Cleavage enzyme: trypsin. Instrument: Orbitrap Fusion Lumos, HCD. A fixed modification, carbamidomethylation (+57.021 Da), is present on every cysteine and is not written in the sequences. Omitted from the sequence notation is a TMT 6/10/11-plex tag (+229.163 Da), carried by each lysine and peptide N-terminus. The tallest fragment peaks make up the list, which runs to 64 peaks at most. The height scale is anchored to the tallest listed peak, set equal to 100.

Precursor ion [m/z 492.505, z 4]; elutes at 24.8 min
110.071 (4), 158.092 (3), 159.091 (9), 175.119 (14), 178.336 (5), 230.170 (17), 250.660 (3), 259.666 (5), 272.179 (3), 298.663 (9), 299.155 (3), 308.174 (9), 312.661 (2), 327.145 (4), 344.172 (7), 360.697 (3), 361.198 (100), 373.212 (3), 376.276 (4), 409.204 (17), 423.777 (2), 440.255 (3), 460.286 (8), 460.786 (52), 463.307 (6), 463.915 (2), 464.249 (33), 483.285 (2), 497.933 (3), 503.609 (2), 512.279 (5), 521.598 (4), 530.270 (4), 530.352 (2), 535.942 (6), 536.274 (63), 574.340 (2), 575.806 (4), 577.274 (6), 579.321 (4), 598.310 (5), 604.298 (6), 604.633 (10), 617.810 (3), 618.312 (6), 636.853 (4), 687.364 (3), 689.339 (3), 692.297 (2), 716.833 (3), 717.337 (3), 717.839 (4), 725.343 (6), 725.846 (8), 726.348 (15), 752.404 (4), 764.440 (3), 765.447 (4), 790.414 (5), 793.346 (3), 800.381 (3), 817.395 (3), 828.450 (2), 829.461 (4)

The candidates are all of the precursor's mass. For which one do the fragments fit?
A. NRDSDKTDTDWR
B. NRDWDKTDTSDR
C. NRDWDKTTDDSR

NRDSDKTDTDWR, option A. Matching the b and y ions to the spectrum gives 13 for A, 4 for B and 4 for C.

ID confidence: 0.99
Identified fragments:
  158.092 y1-NH3
  159.091 W immonium
  175.119 y1
  230.170 tag ion
  250.660 b2++
  308.174 b3++
  344.172 y2-NH3
  361.198 y2
  409.204 b5++
  464.249 b8+++
  483.285 b2-NH3
  497.933 b9+++
  536.274 b10+++
  574.340 DKT internal
  575.806 y7++
  577.274 y4
  579.321 b6-NH3++
  687.364 b8-NH3++
  692.297 y5
  725.343 y10-H2O++
  725.846 y10-H2O++ isotope
  726.348 y10-H2O++ 2nd isotope
  793.346 y6
  800.381 b5-NH3
  817.395 b5